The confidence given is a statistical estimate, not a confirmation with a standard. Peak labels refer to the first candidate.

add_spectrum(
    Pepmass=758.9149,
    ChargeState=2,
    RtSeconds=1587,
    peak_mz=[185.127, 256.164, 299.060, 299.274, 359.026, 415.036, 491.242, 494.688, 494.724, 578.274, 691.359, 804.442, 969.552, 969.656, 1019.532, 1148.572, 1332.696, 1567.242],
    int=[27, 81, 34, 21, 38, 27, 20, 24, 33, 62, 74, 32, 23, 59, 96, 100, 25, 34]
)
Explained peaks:
y4: 491.242
y5 +S: 578.274
y6 +L: 691.359
y7 +L: 804.442
y9 +SQ: 1019.532
y10 +E: 1148.572
y12 +AL: 1332.696
b2 +LA: 185.127
b3 +A: 256.164
ID: LAALESQLLSEQSK
How sure: very strong, 99%
Monoisotopic mass: 1515.8144 Da; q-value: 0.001; Protein: Developmentally regulated GTP-binding protein 1 (SS50377_10907, V6LW05); Location: 34-47; Protein's organism: Spironucleus salmonicida

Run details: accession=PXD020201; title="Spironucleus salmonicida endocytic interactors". Species: Spironucleus salmonicida. Cleavage enzyme: trypsin. The experiment used Orbitrap Fusion Lumos as its mass spectrometer.